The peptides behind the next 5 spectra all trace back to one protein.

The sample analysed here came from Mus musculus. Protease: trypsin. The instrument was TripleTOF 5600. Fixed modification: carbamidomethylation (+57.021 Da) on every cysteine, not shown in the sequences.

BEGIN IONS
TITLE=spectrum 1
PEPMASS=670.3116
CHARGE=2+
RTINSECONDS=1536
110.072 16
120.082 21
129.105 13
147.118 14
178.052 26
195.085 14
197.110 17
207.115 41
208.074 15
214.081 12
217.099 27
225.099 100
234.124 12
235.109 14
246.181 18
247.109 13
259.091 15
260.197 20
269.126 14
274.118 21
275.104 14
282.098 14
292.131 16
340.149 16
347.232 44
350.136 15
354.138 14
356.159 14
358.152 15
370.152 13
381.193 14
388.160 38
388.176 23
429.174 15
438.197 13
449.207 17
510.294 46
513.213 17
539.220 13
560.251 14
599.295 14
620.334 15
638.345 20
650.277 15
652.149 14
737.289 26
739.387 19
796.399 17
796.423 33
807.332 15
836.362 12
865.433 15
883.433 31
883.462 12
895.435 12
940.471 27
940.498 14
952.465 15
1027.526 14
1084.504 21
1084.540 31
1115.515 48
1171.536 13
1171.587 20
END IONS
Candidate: SHYGYEVEEVK (confidence 0.99)
Fragment assignments:
ion	m/z
imm(H)	110.07
b2	225.10
y2	246.18
GYE internal	350.14
HYG internal	358.15
b3-H2O	370.15
b3	388.16
b6	737.29
b7	836.36
y7	895.44
y8	952.47
y9	1115.52

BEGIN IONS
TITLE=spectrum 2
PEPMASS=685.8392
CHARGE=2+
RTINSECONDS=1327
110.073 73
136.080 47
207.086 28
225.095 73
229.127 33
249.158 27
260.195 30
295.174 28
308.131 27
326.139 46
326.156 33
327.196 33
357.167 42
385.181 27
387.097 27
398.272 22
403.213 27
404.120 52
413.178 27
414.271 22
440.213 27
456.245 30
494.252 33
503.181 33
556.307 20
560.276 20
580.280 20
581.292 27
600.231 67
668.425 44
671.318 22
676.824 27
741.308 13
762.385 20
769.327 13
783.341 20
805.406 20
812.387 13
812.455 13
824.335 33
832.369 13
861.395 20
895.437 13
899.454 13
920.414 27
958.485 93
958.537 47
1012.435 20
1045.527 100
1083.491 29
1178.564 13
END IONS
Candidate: TSHSPVCQDVLK (confidence 0.99)
Fragment assignments:
ion	m/z
imm(H)	110.07
y2	260.20
b3-H2O	308.13
b3	326.14
a4	385.18
CQD internal	404.12
b4	413.18
QDVL internal	456.25
precursor-H2O^2	676.82
y6	762.39
b7	769.33
y8	958.49
b9	1012.44
y9	1045.53

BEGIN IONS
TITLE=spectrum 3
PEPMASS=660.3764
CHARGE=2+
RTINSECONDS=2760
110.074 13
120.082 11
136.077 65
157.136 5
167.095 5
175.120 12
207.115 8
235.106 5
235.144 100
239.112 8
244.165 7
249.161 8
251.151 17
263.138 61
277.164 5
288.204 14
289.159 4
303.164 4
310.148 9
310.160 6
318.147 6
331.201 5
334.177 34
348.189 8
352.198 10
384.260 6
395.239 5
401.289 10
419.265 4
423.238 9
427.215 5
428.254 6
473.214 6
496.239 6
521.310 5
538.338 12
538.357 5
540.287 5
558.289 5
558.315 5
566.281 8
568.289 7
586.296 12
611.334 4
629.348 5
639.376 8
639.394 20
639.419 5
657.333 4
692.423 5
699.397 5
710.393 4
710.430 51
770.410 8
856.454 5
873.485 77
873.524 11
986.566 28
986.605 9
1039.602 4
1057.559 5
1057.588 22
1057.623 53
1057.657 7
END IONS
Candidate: YVALYATHLIR (confidence 0.99)
Fragment assignments:
ion	m/z
imm(H)	110.07
imm(Y)	136.08
y1	175.12
YA-CO internal	207.12
YA internal	235.11
a2	235.14
TH internal	239.11
HL internal	251.15
b2	263.14
y2	288.20
ATH internal	310.15
b3	334.18
THL internal	352.20
y3-NH3	384.26
y3	401.29
ATHL internal	423.24
YATH internal	473.21
y4-NH3	521.31
y4	538.34
y5	639.39
y6-H2O	692.42
y6	710.43
y7-NH3	856.45
y7	873.49
y8	986.57
y9-H2O	1039.60
y9	1057.62

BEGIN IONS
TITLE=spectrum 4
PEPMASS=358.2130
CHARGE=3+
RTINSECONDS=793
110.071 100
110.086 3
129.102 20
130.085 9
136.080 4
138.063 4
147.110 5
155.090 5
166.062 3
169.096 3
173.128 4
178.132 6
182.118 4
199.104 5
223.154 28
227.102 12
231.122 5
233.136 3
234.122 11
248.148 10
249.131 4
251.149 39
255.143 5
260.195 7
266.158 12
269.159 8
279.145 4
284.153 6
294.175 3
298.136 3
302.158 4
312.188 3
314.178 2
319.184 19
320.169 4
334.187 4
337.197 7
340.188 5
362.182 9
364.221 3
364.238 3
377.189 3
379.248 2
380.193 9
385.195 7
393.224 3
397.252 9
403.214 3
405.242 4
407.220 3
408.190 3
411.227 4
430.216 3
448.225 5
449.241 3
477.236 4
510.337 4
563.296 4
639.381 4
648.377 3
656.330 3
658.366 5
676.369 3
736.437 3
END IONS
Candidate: HKAPEIHLK (confidence 0.99)
Fragment assignments:
ion	m/z
imm(H)	110.07
y1-H2O	129.10
y1-NH3	130.09
y1	147.11
AP internal	169.10
IH-CO internal	223.15
PE internal	227.10
b2-H2O	248.15
b2-NH3	249.13
IH internal	251.15
y2	260.20
b2	266.16
APE internal	298.14
b3-H2O	319.18
b3-NH3	320.17
b3	337.20
PEI internal	340.19
EIH-H2O internal	362.18
EIH internal	380.19
y3	397.25
b7^2	407.22
y4	510.34
b5	563.30
y5	639.38
a6	648.38
b6-H2O	658.37
b6	676.37
y6	736.44

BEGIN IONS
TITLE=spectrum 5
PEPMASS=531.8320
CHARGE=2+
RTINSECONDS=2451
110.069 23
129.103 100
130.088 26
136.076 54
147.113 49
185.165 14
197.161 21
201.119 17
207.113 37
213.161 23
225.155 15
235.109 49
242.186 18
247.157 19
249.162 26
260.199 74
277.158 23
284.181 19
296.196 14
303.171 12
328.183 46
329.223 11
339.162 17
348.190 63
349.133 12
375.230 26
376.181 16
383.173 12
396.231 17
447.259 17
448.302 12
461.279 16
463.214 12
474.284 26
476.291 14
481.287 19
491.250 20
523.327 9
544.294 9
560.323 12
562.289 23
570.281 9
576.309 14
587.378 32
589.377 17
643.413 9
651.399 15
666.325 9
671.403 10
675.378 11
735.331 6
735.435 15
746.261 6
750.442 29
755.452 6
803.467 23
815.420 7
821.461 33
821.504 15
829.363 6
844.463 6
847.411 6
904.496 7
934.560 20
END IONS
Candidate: KLAYLVDIK (confidence 0.99)
Fragment assignments:
ion	m/z
y1-H2O	129.10
y1-NH3	130.09
imm(Y)	136.08
y1	147.11
b2	242.19
y2	260.20
b3-NH3	296.20
LAY internal	348.19
y3	375.23
AYLV internal	447.26
LAYL internal	461.28
y4	474.28
b4	476.29
YLVD internal	491.25
precursor-NH3^2	523.33
y5	587.38
b5	589.38
b6-NH3	671.40
y6	750.44
b7	803.47
y7	821.46
y8	934.56

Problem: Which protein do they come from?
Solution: Intraflagellar transport protein 172 homolog (Ift172, Q6VH22).